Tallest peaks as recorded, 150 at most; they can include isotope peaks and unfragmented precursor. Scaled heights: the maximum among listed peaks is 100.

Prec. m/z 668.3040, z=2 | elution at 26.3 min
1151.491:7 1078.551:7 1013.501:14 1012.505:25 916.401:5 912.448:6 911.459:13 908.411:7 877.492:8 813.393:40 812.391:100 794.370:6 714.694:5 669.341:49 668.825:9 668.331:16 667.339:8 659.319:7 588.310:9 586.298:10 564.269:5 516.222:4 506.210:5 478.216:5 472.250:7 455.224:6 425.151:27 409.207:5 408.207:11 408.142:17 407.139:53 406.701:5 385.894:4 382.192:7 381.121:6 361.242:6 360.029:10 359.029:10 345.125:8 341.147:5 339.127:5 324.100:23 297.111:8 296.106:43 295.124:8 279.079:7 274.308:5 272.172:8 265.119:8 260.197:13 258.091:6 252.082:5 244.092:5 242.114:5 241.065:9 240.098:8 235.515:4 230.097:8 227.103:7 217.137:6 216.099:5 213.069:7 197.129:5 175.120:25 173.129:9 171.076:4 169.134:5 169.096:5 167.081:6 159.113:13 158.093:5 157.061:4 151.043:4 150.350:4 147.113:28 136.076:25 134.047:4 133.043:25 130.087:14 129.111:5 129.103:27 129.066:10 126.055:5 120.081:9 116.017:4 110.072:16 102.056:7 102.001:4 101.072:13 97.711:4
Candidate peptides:
* C(cam)YTVPENPAER, 0.99
Formula: C56H86N16O20S | Calculated monoisotopic mass: 1334.5925 Da | Error: +0.7 ppm | Explained intensity: 51% | Backbone bonds with an ion: 6 of 10 | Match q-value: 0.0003 | Neutral mass: 1334.593 Da | Order not fixed by the main ion series: C1-Y2, P5-E6, P8-E10
Identified fragments:
- y7, 812.391
- b3-H2O, 407.139
- a2, 296.106
- y7 M+1, 813.393
- b3, 425.151
- a1, 133.043
- y9, 1012.505
- imm(Y), 136.076
- y1, 175.120
- b2, 324.100
- b3-H2O M+1, 408.142
- y9 M+1, 1013.501
- y8, 911.459
- y5, 586.298
- YT internal, 265.119
- a2 M+1, 297.111
- y4, 472.250
- PE internal, 227.103
- imm(E), 102.056
- y7-H2O, 794.370
- y4-NH3, 455.224
- y1-NH3, 158.093
- VP internal, 197.129
- b4-H2O, 506.210
- VP-CO internal, 169.134
- PEN internal, 341.147
- EN-CO internal, 216.099
- PA internal, 169.096
- y7(2+), 406.701
- EN internal, 244.092
- a1 M+1, 134.047

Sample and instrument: Enzyme used for proteolysis: trypsin. Fragmentation technique: HCD.